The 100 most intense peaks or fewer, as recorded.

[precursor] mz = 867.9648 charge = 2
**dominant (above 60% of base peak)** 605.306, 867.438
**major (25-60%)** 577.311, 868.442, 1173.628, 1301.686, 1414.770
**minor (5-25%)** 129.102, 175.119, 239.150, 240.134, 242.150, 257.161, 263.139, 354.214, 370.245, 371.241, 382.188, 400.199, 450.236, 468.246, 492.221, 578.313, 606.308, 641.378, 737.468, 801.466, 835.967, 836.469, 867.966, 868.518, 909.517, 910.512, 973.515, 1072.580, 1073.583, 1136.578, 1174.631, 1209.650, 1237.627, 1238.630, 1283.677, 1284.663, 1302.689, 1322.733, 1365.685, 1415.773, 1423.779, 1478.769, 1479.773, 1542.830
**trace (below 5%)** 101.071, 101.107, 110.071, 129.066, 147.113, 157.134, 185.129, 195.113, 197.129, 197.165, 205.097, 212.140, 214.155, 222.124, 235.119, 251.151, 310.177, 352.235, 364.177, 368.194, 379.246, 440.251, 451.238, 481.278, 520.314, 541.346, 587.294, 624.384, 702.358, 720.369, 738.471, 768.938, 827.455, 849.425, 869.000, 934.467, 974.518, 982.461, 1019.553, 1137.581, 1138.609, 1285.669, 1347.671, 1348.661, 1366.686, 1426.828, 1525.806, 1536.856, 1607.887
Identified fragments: 175.119 -> y1 +R, 371.241 -> y3 +PV, 541.346 -> y5 +GI, 801.466 -> y7 +IM[Oxidation], 973.515 -> y9 +GD, 1136.578 -> y10 +Y, 1237.627 -> y11 +T, 1365.685 -> y12 +Q, 1478.769 -> y13 +I, 257.161 -> b2 +KQ, 370.245 -> b3 +I, 934.467 -> b8, 354.214 -> y3-17, 624.384 -> y6-64, 737.468 -> y7-64, 450.236 -> y8-17^2, 909.517 -> y9-64, 1072.580 -> y10-64, 1173.628 -> y11-64, 1301.686 -> y12-64, 1348.661 -> y12-17, 1414.770 -> y13-64, 1542.830 -> y14-64, 239.150 -> b2-18, 240.134 -> b2-17, 352.235 -> b3-18, 481.278 -> b4-17, 1347.671 -> b12-17, 101.107 -> a1, 835.967 -> prec-64^2, 867.966 -> prec^2, 101.071 -> imm Q, 738.471 -> y7-64 13C, 836.469 -> prec-64^2 13C, 910.512 -> y9-64 13C, 974.518 -> y9 13C, 1073.583 -> y10-64 13C, 1137.581 -> y10 13C, 1174.631 -> y11-64 13C, 1238.630 -> y11 13C, 1302.689 -> y12-64 13C, 1366.686 -> y12 13C, 1415.773 -> y13-64 13C, 1479.773 -> y13 13C
Hits:
  KQIQTYGDIM[Oxidation]GIPVR	high
Modified residues: oxidation on M10; Chemical formula: C76H127N21O23S; Calculated mass: 1733.9134 Da; Share of listed intensity explained: 45%; Neutral mass: 1733.915 Da; Order not shown by the fragments: K1-Q2, G7-D8, I9-M10, G11-I12, P13-V14

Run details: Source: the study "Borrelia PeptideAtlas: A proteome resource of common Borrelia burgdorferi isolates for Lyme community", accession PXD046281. The sample was prepared from Borreliella burgdorferi.